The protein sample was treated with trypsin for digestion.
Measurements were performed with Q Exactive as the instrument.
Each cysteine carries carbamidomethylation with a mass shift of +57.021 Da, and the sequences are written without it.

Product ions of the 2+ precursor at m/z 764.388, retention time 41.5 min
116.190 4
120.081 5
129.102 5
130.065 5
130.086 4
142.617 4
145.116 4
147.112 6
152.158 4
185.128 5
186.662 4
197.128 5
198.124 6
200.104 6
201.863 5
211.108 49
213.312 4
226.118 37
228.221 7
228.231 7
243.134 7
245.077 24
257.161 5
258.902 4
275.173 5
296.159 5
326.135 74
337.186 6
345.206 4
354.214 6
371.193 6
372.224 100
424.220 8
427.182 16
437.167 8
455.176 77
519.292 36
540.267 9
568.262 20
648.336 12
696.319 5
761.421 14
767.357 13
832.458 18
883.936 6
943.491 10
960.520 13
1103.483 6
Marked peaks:
147.112  y1 +K
275.173  y2 +Q
372.224  y3 +P
519.292  y4 +F
648.336  y5 +E
761.421  y6 +L
832.458  y7 +A
960.520  y8 +Q
211.108  b2 +IN(-nh3)
326.135  b3 +D
455.176  b4 +E
568.262  b5 +I
696.319  b6 +Q
767.357  b7 +A
129.102  y1-H2O
130.086  y1-NH3
257.161  y2-H2O
354.214  y3-H2O
943.491  y8-NH3
437.167  b4-H2O
427.182  a4
540.267  a5
185.128  AL internal
198.124  PQ-CO internal
200.104  QA internal
226.118  PQ internal
243.134  EI internal
245.077  DE internal
371.193  EIQ internal
120.081  F immonium
First choice: IN(-nh3)DEIQALEFPQK [0.75] / something unlisted [0.25]
Precursor neutral mass: 1526.761 Da